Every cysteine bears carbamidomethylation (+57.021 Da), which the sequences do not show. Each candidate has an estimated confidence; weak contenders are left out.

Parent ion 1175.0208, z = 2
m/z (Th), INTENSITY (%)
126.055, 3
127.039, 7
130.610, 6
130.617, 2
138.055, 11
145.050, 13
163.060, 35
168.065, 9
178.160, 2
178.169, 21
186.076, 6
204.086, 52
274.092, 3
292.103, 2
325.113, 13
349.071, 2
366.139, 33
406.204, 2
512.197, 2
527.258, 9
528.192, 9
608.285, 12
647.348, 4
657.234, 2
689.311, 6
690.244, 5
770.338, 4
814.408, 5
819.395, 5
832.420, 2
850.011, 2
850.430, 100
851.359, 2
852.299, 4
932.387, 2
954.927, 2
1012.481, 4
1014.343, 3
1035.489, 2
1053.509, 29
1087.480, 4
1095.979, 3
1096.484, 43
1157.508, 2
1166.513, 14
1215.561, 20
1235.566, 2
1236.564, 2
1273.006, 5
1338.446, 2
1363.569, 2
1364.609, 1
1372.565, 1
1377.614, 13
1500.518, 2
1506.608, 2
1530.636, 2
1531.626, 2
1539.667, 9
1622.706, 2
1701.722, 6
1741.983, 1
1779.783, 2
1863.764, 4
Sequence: ASPGEQGTGGGSQGGSGGTPSGTAGSSR (toss-up)
Precursor neutral mass: 2348.027 Da
Explained peaks: 406.204 y4; 819.395 y9; 1095.979 y26++; 1166.513 p-NH3++; 1235.566 y15; 1236.564 y15 isotope; 1372.565 b17; 1530.636 b19; 1779.783 y22

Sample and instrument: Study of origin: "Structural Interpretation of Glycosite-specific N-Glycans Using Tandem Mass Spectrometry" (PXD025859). Sample conditions: organism: Mus musculus; material: brain; treatment: untreated; extract: C18 desalting, MAX then HILIC glycopeptide enrichment. Cleaved with trypsin. These are HCD spectra acquired on Orbitrap Fusion Lumos.